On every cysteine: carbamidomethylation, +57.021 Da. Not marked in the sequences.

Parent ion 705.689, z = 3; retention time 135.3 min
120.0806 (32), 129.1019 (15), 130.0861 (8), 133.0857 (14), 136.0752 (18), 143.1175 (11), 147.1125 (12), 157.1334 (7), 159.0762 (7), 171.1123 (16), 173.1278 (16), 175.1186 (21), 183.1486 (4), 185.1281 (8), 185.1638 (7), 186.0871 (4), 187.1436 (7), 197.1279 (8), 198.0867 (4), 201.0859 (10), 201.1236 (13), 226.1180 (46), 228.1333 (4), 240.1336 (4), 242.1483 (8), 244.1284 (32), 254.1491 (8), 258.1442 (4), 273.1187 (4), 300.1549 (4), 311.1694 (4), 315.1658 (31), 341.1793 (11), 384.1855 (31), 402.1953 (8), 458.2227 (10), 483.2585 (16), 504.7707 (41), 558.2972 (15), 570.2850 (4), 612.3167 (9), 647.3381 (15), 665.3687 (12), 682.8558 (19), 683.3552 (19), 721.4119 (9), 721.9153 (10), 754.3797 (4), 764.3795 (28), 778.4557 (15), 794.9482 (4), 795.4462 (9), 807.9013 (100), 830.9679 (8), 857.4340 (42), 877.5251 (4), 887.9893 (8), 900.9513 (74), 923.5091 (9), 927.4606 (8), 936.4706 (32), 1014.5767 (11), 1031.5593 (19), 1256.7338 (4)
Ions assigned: 175.1186 y1 | 558.2972 y5 | 504.7707 y8^2 | 647.3381 y11^2 | 682.8558 y12^2 | 764.3795 y13^2 | 807.9013 y14^2 | 857.4340 y15^2 | 900.9513 y16^2 | 936.4706 y17^2 | 244.1284 b2 | 315.1658 b3 | 402.1953 b4 | 927.4606 y17-H2O^2 | 226.1180 b2-H2O | 384.1855 b4-H2O | 483.2585 b5-H2O | 570.2850 b6-H2O | 143.1175 int AV-CO | 157.1334 int LA-CO | 159.0762 int AS | 171.1123 int AV | 185.1281 int LA | 240.1336 int ASV-H2O | 242.1483 int AAV | 258.1442 int ASV | 120.0806 immonium F | 136.0752 immonium Y | 683.3552 y12^2 13C
Possible identities: {"[Carbamyl]-SLASVSYAAVDFFRPSAQR": "almost certain"}
Elemental formula: C94H143N27O29
Taxon: Homo sapiens
Observed mass: 2114.045 Da
Order not shown by the fragments: S1-L2, A9-D11, F12-R14, P15-Q18

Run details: The sample material stems from Homo sapiens. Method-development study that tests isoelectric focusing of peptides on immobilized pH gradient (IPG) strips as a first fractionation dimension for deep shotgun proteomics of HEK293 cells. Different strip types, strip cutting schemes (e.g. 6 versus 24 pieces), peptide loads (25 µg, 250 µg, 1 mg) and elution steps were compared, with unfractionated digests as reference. Conditions of this sample: run type: fraction series; strain: HEK293; material: cells; dose: 1 mg peptide; fraction: 04. Cleavage enzyme: trypsin. The experiment used HCD for fragmentation.